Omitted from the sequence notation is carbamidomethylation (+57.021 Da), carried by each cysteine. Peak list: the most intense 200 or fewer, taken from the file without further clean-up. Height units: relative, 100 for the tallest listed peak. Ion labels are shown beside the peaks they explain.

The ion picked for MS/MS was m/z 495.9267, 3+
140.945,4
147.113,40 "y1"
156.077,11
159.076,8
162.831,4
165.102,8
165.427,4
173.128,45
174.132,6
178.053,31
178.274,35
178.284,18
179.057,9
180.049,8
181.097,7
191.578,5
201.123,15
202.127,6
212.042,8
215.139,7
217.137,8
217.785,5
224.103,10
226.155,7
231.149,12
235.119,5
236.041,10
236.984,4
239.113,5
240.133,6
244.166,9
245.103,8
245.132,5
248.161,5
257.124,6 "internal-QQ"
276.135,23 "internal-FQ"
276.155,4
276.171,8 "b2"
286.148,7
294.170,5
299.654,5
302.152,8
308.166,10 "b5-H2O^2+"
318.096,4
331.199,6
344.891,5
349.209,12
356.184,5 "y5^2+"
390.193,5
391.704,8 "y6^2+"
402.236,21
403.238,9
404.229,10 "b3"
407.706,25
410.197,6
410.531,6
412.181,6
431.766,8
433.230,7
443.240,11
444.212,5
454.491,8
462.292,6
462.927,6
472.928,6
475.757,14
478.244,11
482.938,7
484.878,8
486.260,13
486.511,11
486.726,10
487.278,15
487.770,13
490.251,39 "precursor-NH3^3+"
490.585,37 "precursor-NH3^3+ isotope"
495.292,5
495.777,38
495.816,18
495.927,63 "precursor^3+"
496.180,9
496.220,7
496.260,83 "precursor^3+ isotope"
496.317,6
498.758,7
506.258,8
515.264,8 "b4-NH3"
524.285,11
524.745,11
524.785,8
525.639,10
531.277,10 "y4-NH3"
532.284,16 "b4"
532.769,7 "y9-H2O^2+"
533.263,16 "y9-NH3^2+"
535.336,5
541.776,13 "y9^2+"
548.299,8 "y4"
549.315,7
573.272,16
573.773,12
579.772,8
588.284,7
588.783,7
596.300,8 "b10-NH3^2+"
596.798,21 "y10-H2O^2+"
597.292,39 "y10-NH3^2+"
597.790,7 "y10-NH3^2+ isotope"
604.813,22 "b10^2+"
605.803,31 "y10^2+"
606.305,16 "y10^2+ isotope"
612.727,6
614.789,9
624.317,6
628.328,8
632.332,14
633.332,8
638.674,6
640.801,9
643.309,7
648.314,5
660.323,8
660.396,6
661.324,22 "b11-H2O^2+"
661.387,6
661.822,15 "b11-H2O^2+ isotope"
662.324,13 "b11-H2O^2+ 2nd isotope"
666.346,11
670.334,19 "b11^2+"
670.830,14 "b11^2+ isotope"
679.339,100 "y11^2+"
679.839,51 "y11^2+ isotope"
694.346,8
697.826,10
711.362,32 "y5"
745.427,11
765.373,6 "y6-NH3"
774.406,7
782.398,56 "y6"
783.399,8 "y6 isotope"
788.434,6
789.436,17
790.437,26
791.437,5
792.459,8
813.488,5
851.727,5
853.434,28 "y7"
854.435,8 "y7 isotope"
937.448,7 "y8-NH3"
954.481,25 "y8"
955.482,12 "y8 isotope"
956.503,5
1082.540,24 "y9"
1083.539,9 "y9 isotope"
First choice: KFQQTAAYRNMK (0.99)
Modifications: none; Elemental formula: C65H104N20O18S; Monoisotopic mass: 1484.7558 Da

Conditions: The study covers Homo sapiens and Mus musculus. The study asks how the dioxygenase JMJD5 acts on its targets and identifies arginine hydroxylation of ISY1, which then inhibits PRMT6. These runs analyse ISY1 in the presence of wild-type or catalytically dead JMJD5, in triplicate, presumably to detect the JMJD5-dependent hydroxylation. The sample: genotype: JMJD5 catalytically dead mutant. Cleavage enzyme: trypsin. Tandem mass spectra were obtained on Orbitrap Fusion Lumos by means of HCD fragmentation.